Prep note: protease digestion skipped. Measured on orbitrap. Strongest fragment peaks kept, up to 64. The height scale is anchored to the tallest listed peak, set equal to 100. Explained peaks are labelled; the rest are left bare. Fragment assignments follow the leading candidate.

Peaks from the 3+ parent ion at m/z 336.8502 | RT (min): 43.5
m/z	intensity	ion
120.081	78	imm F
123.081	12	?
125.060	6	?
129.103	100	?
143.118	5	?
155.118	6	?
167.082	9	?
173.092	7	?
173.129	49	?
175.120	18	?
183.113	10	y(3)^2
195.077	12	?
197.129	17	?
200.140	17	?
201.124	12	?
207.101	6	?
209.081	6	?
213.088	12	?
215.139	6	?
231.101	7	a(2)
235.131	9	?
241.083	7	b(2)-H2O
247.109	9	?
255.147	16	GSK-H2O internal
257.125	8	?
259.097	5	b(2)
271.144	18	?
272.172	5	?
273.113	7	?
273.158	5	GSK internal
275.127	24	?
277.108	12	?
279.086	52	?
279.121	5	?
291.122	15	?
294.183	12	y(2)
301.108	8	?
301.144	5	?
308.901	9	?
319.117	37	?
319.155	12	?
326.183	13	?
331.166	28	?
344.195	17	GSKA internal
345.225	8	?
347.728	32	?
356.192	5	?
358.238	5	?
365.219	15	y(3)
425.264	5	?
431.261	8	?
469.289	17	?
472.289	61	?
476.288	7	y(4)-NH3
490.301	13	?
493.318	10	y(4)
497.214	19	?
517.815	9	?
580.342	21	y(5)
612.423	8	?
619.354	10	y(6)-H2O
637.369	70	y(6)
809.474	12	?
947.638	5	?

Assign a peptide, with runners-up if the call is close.
1) EELGSKAKF, firm, 99%

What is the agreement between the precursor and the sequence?
The m/z calculates to 336.8502, so the error is 0.0 ppm.

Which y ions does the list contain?
y2, y3, y4, y5 and y6.